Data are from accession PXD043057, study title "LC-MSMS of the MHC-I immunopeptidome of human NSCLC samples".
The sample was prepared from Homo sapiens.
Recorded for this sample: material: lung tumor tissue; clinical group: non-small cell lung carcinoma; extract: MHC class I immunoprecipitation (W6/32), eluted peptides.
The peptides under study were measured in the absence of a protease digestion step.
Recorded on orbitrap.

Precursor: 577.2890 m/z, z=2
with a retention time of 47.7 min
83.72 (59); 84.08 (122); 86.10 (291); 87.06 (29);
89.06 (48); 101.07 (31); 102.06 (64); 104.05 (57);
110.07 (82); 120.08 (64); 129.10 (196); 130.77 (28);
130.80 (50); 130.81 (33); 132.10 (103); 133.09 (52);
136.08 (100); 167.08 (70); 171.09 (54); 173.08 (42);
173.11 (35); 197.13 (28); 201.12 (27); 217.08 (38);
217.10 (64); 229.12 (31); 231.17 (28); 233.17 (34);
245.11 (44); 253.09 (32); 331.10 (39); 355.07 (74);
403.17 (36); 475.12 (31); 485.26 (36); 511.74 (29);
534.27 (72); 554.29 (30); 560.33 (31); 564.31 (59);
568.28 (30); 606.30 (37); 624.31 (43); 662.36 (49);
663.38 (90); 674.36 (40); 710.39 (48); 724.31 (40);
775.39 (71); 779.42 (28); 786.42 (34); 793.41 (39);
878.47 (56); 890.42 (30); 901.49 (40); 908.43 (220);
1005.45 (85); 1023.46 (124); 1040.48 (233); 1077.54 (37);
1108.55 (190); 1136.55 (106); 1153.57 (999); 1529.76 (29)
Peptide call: TRFEKMDNL
Reliability: 0.99
Not ruled out: none
Precursor mass error: +3.2 ppm; Matched intensity: 47%; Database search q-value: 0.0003; Neutral mass: 1152.563 Da; Order taken from the database: T1-E4
Ion assignments:
84.08 imm. K-NH3
86.10 imm. L/I
87.06 imm. N
102.06 imm. E
104.05 imm. M
120.08 imm. F
132.10 y1
229.12 y2-NH3
511.74 b8++
534.27 b4
568.28 precursor-H2O++
662.36 b5
775.39 b6-H2O
793.41 b6
890.42 b7-H2O
908.43 b7
1005.45 b8-NH3
1153.57 precursor